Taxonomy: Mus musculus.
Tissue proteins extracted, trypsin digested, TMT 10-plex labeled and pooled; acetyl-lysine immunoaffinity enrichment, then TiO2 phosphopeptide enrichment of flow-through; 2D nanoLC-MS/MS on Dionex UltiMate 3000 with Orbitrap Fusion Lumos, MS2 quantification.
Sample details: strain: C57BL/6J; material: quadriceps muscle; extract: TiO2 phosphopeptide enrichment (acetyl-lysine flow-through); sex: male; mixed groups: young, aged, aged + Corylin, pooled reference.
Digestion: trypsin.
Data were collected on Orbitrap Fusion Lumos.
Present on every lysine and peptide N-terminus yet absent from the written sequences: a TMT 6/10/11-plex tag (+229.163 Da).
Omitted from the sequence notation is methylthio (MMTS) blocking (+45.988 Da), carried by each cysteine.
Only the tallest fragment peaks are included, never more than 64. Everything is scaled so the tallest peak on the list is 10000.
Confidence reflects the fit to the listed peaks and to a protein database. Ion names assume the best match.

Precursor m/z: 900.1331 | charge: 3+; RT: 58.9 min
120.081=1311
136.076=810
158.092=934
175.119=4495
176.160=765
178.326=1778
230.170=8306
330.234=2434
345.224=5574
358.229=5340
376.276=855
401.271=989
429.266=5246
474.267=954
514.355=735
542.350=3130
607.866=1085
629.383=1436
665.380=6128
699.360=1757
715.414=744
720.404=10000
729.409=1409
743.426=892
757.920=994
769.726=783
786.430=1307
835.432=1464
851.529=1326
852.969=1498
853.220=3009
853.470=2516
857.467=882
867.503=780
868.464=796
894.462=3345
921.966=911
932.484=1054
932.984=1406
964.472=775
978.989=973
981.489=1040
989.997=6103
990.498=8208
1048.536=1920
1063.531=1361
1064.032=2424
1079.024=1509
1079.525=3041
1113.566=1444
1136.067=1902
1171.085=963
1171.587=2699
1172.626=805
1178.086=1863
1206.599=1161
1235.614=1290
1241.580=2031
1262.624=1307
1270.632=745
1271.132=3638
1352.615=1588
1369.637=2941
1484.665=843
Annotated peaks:
175.119	y1
345.224	y3
474.267	y4
720.404	y6
835.432	y7
964.472	y8
1241.580	y11
1369.637	y12
1484.665	y13
1079.024	y17^2
1171.085	y19^2
358.229	b1
429.266	b2
542.350	b3
629.383	b4
743.426	b5
857.467	b6
607.866	b7^2
665.380	b8^2
729.409	b9^2
757.920	b10^2
786.430	b11^2
932.484	b13^2
989.997	b14^2
1063.531	b15^2
158.092	y1-NH3
1352.615	y12-NH3
981.489	b14-NH3^2
330.234	a1
401.271	a2
514.355	a3
894.462	prec-NH3^3
120.081	imm F
136.076	imm Y
230.170	intact tag
932.984	b13^2 isotope
990.498	b14^2 isotope
1064.032	b15^2 isotope
1079.525	y17^2 isotope
Assignment: QAISNNKDQGGYEDFVEGLR (almost certain)
Modifications: only the fixed ones
Formula: C111[13C]8H186N30[15N]2O39
Theoretical neutral mass: 2697.3764 Da
Precursor error: +0.4 ppm
Explained intensity: 74%
Backbone bonds with an ion: 18 of 19
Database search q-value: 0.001
Source protein: Myosin light chain 1/3, skeletal muscle isoform (Myl1, P05977)